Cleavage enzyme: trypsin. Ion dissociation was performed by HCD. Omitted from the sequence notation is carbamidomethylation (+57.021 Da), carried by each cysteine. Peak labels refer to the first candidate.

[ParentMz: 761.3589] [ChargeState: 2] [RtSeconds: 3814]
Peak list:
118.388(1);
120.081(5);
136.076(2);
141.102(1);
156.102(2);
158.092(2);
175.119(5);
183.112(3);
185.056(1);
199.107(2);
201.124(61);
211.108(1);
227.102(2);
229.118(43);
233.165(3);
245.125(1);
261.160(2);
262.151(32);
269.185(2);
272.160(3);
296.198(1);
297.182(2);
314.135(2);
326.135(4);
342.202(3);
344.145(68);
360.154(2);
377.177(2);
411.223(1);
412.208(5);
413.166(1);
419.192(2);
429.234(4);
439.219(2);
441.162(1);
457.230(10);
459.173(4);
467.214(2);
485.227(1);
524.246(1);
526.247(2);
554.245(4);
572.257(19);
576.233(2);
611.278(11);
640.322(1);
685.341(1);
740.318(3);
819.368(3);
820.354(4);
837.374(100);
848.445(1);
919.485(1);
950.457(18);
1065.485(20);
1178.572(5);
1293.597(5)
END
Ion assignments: 175.119 y1 +R, 262.151 y2 +S, 377.177 y3 +D, 524.246 y4 +F, 611.278 y5 +S, 740.318 y6 +E, 837.374 y7 +P, 419.192 y7++, 950.457 y8 +I, 1065.485 y9 +D, 1178.572 y10 +L, 1293.597 y11 +D, 229.118 b2 +DL, 344.145 b3 +D, 457.230 b4 +L, 572.257 b5 +D, 685.341 b6 +I, 158.092 y1-NH3, 245.125 y2-NH3, 360.154 y3-NH3, 819.368 y7-H2O, 820.354 y7-NH3, 467.214 y8-NH3++, 211.108 b2-H2O, 326.135 b3-H2O, 439.219 b4-H2O, 554.245 b5-H2O, 201.124 a2, 429.234 a4, 199.107 PE-CO internal, 227.102 PE internal, 314.135 PES internal, 342.202 LDL internal, 576.233 PESFD internal, 120.081 immonium F
Top candidate: DLDLDIPESFDSR (prob. 0.99)
PTMs: none
Chemical formula: C65H100N16O26
Bond coverage: 11 of 12
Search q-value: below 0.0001
Order not fixed by the main ion series: D1-L2